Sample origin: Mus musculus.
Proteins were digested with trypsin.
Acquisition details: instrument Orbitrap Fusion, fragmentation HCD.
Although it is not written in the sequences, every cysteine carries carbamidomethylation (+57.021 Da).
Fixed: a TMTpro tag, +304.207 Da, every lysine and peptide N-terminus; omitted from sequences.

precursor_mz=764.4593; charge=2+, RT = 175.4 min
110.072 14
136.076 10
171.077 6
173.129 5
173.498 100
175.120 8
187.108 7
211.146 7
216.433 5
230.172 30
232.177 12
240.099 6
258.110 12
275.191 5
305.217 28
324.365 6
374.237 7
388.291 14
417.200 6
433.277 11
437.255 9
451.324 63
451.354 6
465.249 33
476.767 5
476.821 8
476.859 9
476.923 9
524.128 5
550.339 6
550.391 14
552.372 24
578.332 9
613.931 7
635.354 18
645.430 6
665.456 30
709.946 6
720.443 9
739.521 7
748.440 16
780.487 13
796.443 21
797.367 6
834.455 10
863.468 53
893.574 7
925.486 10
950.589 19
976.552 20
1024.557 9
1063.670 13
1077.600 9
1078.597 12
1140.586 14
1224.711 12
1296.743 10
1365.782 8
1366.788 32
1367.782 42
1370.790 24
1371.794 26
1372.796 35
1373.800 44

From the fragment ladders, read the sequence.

Neutral precursor mass: 1526.904 Da, from m/z 764.4593 at charge 2+.

Series: y; read from: C-terminus; start: water plus a proton (19.018):
y1 451.324: +432.306 = K(+304.21)
y2 552.372: +101.048 = T
y3 665.456: +113.084 = L/I
y4 780.487: +115.031 = D
y5 893.574: +113.087 = L/I
y6 950.589: +57.015 = G
y7 1063.670: +113.081 = L/I
Going from the last y ion to the whole peptide (MH+): 464.24 = C(+57.02) with the terminal +304.21

b series (read from the N-terminus; start 1.007, a proton):
b1 465.249: +464.242 = C(+57.02) with the terminal +304.21
b2 578.332: +113.083 = L/I
b3 635.354: +57.022 = G
b4 748.440: +113.086 = L/I
b5 863.468: +115.028 = D
b6 976.552: +113.084 = L/I
b7 1077.600: +101.048 = T
From the end of the b ladder to the whole peptide (MH+, less water): 432.30 = K(+304.21)

Sequence matched: CLGLDITK (theoretical mass 1526.899 Da). The masses do not tell L from I, so that choice is not read from the ladders.

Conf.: 0.99
Peaks accounted for: cleaved tag (305.217), a(1) (437.255), y(1) (451.324), b(1) (465.249), a(2) (550.339), y(2) (552.372), b(2) (578.332), b(3) (635.354), y(3) (665.456), a(4) (720.443), b(4) (748.440), y(4) (780.487), b(5) (863.468), y(5) (893.574), y(6) (950.589), b(6) (976.552), y(7) (1063.670), b(7) (1077.600)